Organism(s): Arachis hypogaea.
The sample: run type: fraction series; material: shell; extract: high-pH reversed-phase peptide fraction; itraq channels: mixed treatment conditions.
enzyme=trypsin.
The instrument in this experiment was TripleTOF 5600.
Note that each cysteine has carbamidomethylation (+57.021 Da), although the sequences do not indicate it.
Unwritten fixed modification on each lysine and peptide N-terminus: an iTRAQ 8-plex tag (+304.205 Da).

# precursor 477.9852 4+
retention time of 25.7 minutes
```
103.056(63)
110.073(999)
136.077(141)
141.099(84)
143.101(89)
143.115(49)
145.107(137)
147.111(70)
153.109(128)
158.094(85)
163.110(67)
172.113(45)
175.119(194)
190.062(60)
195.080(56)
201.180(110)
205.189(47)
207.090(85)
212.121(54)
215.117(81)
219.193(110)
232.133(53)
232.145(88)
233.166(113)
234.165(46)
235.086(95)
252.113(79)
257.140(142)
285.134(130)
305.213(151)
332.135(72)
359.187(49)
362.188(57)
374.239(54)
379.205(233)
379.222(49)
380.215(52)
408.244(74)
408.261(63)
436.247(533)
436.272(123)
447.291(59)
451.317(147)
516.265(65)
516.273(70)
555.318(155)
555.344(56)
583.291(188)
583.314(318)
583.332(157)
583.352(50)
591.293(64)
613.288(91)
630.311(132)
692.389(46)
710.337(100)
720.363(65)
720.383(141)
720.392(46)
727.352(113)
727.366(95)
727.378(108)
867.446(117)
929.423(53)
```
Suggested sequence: MFHFISDPNHFGR
Chance of being right: 99%
Modifications: only the fixed ones | Mass error: -15.2 ppm | Matched intensity: 55% | Bond coverage: 11 of 12 | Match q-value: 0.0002
Ion assignments: imm H (110.073); y1-NH3+ (158.094); y1+ (175.119); y2-NH3+ (215.117); y2+ (232.145); int. FH-CO (257.140); int. FH (285.134); cleaved tag (305.213); y3-NH3+ (362.188); y3+ (379.205); a1+ (408.261); b1+ (436.247); y4+ (516.265); a2+ (555.318); b2+ (583.314); y5-NH3+ (613.288); y5+ (630.311); a3+ (692.389); y6-NH3+ (710.337); b3+ (720.383); y6+ (727.366); b4+ (867.446); y8+ (929.423)